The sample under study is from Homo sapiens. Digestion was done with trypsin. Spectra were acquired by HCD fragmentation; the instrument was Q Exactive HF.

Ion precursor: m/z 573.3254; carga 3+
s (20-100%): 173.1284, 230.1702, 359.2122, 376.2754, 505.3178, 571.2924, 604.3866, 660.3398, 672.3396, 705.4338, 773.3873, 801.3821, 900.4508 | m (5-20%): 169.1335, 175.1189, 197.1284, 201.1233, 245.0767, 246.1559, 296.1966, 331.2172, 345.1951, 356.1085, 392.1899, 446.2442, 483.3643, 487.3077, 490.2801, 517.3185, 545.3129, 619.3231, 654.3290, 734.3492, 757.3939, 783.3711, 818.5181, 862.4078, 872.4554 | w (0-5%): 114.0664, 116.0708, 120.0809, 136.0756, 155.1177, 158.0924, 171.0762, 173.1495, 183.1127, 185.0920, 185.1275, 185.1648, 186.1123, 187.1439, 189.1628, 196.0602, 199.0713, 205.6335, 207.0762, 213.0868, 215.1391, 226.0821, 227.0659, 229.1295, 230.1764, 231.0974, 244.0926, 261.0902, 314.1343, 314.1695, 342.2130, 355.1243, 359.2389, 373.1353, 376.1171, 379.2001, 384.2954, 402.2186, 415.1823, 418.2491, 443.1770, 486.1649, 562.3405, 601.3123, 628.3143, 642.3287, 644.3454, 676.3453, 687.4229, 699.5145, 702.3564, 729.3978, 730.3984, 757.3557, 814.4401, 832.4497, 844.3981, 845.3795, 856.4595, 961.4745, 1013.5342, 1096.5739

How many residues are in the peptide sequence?
A total of 11 residues.

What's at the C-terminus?
Lysine, i.e. K.

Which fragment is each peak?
{"376.2754": "y1 +K[TMT6plex]", "505.3178": "y2 +E", "604.3866": "y3 +V", "705.4338": "y4 +T", "818.5181": "y5 +I", "359.2122": "b1 +[TMT6plex]-E", "571.2924": "b3 +PD", "672.3396": "b4 +T", "801.3821": "b5 +E", "900.4508": "b6 +V", "1013.5342": "b7 +I", "487.3077": "y2-H2O", "687.4229": "y4-H2O", "654.3290": "b4-H2O", "783.3711": "b5-H2O", "1096.5739": "b8-H2O", "331.2172": "a1", "644.3454": "a4", "773.3873": "a5", "872.4554": "a6", "173.1284": "int. TV-CO", "183.1127": "int. TV-H2O", "185.0920": "int. PD-CO", "187.1439": "int. IT-CO", "197.1284": "int. IT-H2O", "201.1233": "int. TV", "213.0868": "int. PD", "215.1391": "int. IT", "231.0974": "int. TE", "314.1343": "int. PDT", "443.1770": "int. PDTE", "230.1702": "whole tag"}

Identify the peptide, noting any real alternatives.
{"[TMT6plex]-EPDTEVITVEK[TMT6plex]": "confident"}
Probably mixed in: [TMT6plex]-DTVDPVQDEMLAR, charge 3, m/z 573.29; its peaks: y1 175.1189, y2 246.1559, y3 359.2389, b2 446.2442, y4 490.2801, b3 545.3129, y5 619.3231, b4 660.3398, y6 734.3492, b5 757.3939, b6 856.4595, y7 862.4078, y8 961.4745